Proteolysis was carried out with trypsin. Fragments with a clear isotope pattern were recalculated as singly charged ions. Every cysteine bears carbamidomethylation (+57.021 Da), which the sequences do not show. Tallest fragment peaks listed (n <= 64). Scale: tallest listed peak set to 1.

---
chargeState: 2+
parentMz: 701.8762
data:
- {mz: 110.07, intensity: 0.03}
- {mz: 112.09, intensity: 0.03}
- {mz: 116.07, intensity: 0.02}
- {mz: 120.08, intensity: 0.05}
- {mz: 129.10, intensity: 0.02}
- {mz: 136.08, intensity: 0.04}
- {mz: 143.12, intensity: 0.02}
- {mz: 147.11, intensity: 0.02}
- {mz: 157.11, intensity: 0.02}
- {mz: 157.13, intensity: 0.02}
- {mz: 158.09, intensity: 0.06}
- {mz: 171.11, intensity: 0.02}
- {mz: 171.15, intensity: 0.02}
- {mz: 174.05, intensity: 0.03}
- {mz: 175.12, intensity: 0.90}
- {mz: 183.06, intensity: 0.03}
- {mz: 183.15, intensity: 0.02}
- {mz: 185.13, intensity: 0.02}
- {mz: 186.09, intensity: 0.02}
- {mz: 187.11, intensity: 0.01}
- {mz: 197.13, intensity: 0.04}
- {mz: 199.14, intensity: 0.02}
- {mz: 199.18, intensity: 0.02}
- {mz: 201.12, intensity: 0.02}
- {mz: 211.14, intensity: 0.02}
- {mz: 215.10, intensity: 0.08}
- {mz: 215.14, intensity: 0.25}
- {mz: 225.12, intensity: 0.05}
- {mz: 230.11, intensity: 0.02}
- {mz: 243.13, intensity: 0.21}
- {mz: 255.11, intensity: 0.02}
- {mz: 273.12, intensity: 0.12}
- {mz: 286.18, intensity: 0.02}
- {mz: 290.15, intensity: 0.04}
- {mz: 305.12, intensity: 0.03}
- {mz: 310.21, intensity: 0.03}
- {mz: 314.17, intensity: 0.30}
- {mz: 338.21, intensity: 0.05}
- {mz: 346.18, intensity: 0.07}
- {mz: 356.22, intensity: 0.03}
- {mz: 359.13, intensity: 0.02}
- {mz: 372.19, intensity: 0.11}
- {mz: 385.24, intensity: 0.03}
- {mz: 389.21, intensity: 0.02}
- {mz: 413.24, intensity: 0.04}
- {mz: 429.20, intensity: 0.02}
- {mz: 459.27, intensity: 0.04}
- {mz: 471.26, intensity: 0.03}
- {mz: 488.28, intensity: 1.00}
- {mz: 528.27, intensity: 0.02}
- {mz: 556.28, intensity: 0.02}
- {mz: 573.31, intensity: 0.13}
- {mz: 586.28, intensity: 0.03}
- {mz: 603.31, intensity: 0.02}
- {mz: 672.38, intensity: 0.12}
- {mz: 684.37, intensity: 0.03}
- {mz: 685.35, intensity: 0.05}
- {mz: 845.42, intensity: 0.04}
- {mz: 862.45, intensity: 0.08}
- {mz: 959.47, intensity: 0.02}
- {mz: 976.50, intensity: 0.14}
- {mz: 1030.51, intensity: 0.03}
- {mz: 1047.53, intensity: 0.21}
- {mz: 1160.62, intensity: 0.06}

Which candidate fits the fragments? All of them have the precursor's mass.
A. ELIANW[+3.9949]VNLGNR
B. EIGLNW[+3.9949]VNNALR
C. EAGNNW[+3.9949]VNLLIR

Option: A; peptide: ELIANW[+3.9949]VNLGNR.

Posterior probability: 90%
Annotation: 175.12 (y1), 215.14 (a2), 243.13 (b2), 1047.53 (y9), 976.50 (y8), 573.31 (y5), 672.38 (y6), 862.45 (y7), 346.18 (y3), 158.09 (y1-NH3), 1160.62 (y10), 338.21 (b3-H2O), 225.12 (b2-H2O), 459.27 (y4), 845.42 (y7-NH3), 356.22 (b3), 1030.51 (y9-NH3), 112.09 (imm. R-NH3), 305.12 (internal NW[+3.9949]), 556.28 (y5-NH3), 186.09 (internal AN), 185.13 (internal IA), 157.11 (y1-H2O), 959.47 (y8-NH3), 157.13 (internal IA-CO), 171.11 (internal LG), 143.12 (internal LG-CO)